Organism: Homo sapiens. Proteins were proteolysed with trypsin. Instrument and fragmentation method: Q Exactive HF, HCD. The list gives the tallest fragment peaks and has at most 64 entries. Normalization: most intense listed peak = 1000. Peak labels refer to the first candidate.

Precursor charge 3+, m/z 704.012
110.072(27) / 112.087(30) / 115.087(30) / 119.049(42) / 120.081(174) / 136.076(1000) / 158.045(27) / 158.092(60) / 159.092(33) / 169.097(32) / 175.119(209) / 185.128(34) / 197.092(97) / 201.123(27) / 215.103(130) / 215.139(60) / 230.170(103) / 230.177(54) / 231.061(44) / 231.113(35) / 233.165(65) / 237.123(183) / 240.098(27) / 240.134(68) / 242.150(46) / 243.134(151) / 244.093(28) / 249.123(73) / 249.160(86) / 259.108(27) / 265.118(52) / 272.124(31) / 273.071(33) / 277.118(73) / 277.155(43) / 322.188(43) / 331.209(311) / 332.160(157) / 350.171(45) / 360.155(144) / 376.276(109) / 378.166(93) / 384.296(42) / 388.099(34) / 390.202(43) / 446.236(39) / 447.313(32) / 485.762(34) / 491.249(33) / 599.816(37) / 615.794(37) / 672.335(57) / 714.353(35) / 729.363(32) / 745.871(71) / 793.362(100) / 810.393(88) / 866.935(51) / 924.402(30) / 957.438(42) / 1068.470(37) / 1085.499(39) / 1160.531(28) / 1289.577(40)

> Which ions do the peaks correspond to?
175.119  y1 +R
331.209  y3 +GV
446.236  y4 +D
615.794  y10^2
672.335  y11^2 +I
745.871  y12^2 +F
810.393  y13^2 +E
866.935  y14^2 +L
215.103  b2 +(ac)-AT
378.166  b3 +Y
491.249  b4 +L
158.092  y1-NH3
714.353  y6-NH3
957.438  y8-NH3
1085.499  y9-NH3
197.092  b2-H2O
360.155  b3-H2O
350.171  a3
215.139  LE-CO internal
237.123  TY-CO internal
242.150  IQ internal
243.134  LE internal
244.093  NE internal
249.123  EF-CO internal
249.160  YL-CO internal
259.108  EF-H2O internal
265.118  TY internal
272.124  DGV internal
277.118  EF internal
277.155  YL internal
390.202  LEF internal
112.087  immonium R-NH3
120.081  immonium F
136.076  immonium Y

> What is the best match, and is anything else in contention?
(ac)-ATYLEFIQQNEERDGVR (0.99)